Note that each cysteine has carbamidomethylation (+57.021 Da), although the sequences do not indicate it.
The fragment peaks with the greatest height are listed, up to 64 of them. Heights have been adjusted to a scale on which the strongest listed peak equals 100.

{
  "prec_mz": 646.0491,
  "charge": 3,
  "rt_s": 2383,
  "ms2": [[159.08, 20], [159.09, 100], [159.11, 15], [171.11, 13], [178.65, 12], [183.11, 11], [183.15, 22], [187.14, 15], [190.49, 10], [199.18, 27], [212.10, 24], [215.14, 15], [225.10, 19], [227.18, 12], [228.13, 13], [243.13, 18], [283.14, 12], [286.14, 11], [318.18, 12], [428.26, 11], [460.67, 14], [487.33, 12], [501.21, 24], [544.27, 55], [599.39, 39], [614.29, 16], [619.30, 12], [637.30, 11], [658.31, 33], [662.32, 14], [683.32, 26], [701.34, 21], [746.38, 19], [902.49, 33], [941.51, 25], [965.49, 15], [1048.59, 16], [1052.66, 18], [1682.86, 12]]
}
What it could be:
1) KPLFIPISVGLINPENGK (fairly high)
Modified residues: none
Formula: C91H150N22O24
Theoretical neutral mass: 1935.1193 Da
Precursor mass error: +3.2 ppm
Bond coverage: 6 of 17
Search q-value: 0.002
Ion assignments:
y(3) 318.18
y(5) 544.27
b(5) 599.39
y(6) 658.31
y(9) 941.51
b(10) 1052.66

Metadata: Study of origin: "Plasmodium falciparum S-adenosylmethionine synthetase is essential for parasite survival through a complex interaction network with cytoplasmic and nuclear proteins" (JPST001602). Sample conditions: organism: Plasmodium falciparum; strain: NF54; extract: streptavidin pull-down of biotinylated proteins; method: nanoLC-MS/MS Orbitrap Exploris 480 DDA positive mode. The sample was digested using trypsin. How were the ions fragmented? By HCD.